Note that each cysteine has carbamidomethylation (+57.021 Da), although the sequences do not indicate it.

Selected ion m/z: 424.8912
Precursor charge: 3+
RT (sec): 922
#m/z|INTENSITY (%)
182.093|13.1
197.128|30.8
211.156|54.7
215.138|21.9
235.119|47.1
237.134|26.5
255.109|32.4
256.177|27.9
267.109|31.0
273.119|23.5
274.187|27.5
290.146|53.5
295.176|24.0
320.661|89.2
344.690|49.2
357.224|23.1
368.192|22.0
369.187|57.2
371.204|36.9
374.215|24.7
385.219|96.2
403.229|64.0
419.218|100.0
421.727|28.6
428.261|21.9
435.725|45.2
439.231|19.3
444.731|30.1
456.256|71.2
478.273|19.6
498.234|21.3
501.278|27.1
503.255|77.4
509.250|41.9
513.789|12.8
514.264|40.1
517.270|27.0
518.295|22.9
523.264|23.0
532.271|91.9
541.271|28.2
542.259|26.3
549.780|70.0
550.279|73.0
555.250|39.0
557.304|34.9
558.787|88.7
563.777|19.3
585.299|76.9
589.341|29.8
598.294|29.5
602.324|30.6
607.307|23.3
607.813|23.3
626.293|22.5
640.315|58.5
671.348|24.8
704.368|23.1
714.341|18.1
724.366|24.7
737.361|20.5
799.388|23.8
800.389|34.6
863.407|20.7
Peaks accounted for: y2 +DR 290.146 | y3 +I 403.229 | y4 +E 532.271 | y5^2 +R 344.690 | y7^2 +AE 444.731 | y8^2 +E 509.250 | y9^2 +V 558.787 | b2 +RV 256.177 | b3 +E 385.219 | b4 +A 456.256 | b5 +E 585.299 | b6^2 +R 371.204 | b7^2 +E 435.725 | b9^2 +ID 549.780 | y2-NH3 273.119 | y4-H2O 514.264 | y5-NH3 671.348 | y6-NH3 800.389 | b3-NH3 368.192 | b4-NH3 439.231 | b6-NH3 724.366 | b9-NH3^2 541.271 | a3 357.224 | a4 428.261 | a5 557.304 | p-NH3^3 419.218 | b9^2 isotope 550.279
Candidate sequences:
1. RVEAEREIDR - 0.90
Mods: none; Elemental formula: C51H89N19O19; Precursor error: -5.1 ppm; Cleavages seen: 9 of 9; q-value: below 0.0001; Source protein: Uncharacterized protein (LMXM_06_0330, E9AKR1); Location: 824-833; Taxon: Leishmania mexicana; Residues whose order the peaks leave open: none

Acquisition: The sample was taken from Leishmania mexicana MHOM/GT/2001/U1103. Recorded for this sample: strain: MHOM/GT/2001/U1103 Cas9 T7; material: flagellar skeletons (axonemes) of promastigotes; genotype: parental (Cas9 T7); extract: detergent- and salt-insoluble flagellar skeleton fraction. Cleaved with trypsin. Tandem mass spectra were obtained on Q Exactive by means of HCD fragmentation.